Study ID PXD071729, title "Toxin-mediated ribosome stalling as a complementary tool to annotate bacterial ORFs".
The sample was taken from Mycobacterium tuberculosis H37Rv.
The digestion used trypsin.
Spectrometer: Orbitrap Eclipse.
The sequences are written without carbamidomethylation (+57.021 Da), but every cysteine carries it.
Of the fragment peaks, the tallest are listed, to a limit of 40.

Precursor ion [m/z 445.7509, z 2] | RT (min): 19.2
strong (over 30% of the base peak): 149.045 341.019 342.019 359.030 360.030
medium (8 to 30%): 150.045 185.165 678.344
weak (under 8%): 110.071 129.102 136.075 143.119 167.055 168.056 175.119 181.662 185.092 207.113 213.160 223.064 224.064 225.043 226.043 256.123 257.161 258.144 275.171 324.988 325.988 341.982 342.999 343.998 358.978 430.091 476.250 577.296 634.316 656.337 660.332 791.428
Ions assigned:
y2 +QK 275.171
y5 +GGS 476.250
y6 +T 577.296
y7 +T 678.344
y8 +I 791.428
b2 +VI 213.160
y1-H2O 129.102
y2-H2O 257.161
y2-NH3 258.144
y7-H2O 660.332
a2 185.165
Shortlist: {"VITTGGSQK": "confident"}
Molecular formula: C37H67N11O14 | Calculated monoisotopic mass: 889.4869 Da | Precursor error: +0.4 ppm | Explained intensity: 17% | Bond coverage: 5 of 8 | Protein: F420H(2)-dependent biliverdin reductase (Rv2074, P9WLL7) | Residues: 53-61 | Species: Mycobacterium tuberculosis | Neutral mass: 889.487 Da | Residues whose order the peaks leave open: G5-S7, Q8-K9